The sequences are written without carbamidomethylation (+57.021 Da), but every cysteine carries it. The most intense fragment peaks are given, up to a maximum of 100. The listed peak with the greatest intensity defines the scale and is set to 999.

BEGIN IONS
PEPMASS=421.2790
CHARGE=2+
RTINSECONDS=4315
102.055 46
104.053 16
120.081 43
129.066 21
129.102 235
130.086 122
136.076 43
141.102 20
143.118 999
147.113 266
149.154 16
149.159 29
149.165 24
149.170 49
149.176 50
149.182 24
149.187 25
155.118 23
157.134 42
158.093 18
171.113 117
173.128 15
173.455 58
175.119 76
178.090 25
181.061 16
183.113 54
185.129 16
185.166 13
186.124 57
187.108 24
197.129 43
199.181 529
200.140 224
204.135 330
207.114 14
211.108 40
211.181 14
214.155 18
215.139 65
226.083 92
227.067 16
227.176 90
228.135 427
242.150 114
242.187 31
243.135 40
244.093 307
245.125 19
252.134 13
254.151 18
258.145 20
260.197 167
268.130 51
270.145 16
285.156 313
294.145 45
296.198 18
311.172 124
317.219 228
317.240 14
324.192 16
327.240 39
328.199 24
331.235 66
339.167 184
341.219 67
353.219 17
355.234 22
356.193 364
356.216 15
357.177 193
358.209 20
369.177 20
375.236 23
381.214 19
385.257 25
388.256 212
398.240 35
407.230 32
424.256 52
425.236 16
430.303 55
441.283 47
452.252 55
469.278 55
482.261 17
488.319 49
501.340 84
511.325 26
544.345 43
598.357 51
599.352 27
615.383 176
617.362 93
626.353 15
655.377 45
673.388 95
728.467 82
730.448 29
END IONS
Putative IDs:
- IINLGAIK (99%)
Modified residues: none
Molecular formula: C39H72N10O10
Precursor mass error: +0.2 ppm
Share of listed intensity explained: 36%
Cleavages seen: 7 of 7
Order not shown by the fragments: none
Fragment annotation:
129.102: y1-H2O
130.086: y1-NH3
147.113: y1
199.181: a2
227.176: b2
242.150: internal-LGA
242.187: y2-H2O
260.197: y2
285.156: internal-NLG
324.192: b3-NH3
331.235: y3
341.219: b3
355.234: internal-LGAI
356.193: internal-NLGA
388.256: y4
398.240: internal-INLG
501.340: y5
511.325: b5
598.357: y6-NH3
615.383: y6
728.467: y7

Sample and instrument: In terms of species, the sample is from Fusobacterium nucleatum subsp. nucleatum ATCC 23726. Sample conditions: strain: ATCC 23726; material: cells; genome: NZ_CP028109.1. The protease here was trypsin. The measurements used Orbitrap Fusion as the mass spectrometer and HCD for fragmentation.